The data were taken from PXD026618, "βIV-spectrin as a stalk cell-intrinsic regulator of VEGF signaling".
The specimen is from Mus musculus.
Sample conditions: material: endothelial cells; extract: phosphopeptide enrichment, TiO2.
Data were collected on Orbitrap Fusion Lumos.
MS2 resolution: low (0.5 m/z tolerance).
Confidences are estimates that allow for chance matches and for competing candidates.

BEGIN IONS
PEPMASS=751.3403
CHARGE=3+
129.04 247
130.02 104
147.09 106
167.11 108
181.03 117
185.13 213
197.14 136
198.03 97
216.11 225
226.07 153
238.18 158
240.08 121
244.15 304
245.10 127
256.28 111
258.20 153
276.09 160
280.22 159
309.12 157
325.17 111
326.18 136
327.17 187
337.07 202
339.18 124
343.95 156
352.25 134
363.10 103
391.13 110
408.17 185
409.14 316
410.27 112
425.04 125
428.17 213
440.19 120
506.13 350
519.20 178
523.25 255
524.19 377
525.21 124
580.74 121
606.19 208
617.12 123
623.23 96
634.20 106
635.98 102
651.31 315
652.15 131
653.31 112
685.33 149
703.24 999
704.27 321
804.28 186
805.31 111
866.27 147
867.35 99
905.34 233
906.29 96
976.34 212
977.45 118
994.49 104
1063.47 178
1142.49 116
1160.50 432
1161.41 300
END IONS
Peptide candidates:
1. DKT(+79.97)PVQSQQPSATTPSGADEK (0.95)
Modified residues: phosphorylation on T3
Formula: C89H147N26O40P
Calculated monoisotopic mass: 2251.0006 Da
Precursor mass error: -0.7 ppm
Explained intensity: 57%
Stretches of unproven order: D1-K2, P4-Q9, G17-A18
Peak labels:
147.09 y_1+
276.09 y_2+
391.13 y_3+
519.20 y_5+
606.19 y_6+
703.24 y_7+
352.25 y_7++
804.28 y_8+
905.34 y_9+
976.34 y_10+
1063.47 y_11+
1160.50 y_12+
580.74 y_12++
244.15 b_2+
425.04 b_3+
129.04 y_1-H2O+
1142.49 y_12-H2O+
226.07 b_2-H2O+
327.17 b_3-H3PO4+
523.25 b_5-H3PO4+
651.31 b_6-H3PO4+
326.18 b_6-H3PO4++
994.49 b_9-H3PO4+
216.11 a_2+
866.27 b_8-H3PO4+ or y_17++
652.15 b_6-H3PO4+ isotope
704.27 y_7+ isotope
805.31 y_8+ isotope
906.29 y_9+ isotope
977.45 y_10+ isotope
1161.41 y_12+ isotope